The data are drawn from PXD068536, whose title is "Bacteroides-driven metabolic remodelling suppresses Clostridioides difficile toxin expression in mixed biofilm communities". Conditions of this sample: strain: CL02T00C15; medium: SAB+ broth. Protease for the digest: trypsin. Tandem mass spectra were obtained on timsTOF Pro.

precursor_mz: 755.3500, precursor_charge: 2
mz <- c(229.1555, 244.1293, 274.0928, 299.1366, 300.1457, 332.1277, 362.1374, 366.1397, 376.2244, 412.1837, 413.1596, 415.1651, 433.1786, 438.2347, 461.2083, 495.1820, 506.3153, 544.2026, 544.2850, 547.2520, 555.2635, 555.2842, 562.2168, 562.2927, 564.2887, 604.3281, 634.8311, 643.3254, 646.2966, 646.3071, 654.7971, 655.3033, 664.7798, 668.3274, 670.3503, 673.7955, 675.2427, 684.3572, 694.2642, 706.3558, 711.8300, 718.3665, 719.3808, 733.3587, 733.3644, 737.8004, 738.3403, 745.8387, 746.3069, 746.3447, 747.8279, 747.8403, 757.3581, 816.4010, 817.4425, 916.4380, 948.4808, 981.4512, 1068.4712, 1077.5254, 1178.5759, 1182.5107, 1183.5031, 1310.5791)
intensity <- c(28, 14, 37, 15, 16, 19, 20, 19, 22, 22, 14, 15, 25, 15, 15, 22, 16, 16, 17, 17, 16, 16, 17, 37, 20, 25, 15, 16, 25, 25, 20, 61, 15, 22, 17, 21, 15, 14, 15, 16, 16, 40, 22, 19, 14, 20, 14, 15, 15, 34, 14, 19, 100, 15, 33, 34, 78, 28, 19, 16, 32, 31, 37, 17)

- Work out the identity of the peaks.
  376.2244	y3+
604.3281	y5+
718.3665	y6+
817.4425	y7+
948.4808	y8+
1077.5254	y9+
1178.5759	y10+
655.3033	y11++
332.1277	b3+
433.1786	b4+
562.2168	b5+
646.3071	y11-H2O++
415.1651	b4-H2O+
544.2026	b5-H2O+
675.2427	b6-H2O+
746.3447	parent-H2O++
362.1374	int. EMT
461.2083	int. TEMV

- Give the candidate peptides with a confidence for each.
  AEMTEMVNDLQTK
Confidence: 99%
Alternatives: -

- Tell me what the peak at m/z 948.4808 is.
  For m/z 948.4808, the assignment is y8+: the last 8 residues (MVNDLQTK), charge 1+.

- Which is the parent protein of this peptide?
  RagB/SusD family nutrient uptake outer membrane protein (DWW04_08090, A0A412ZGY3), residues 522 to 534 (not unique: other genes encoding it, 4).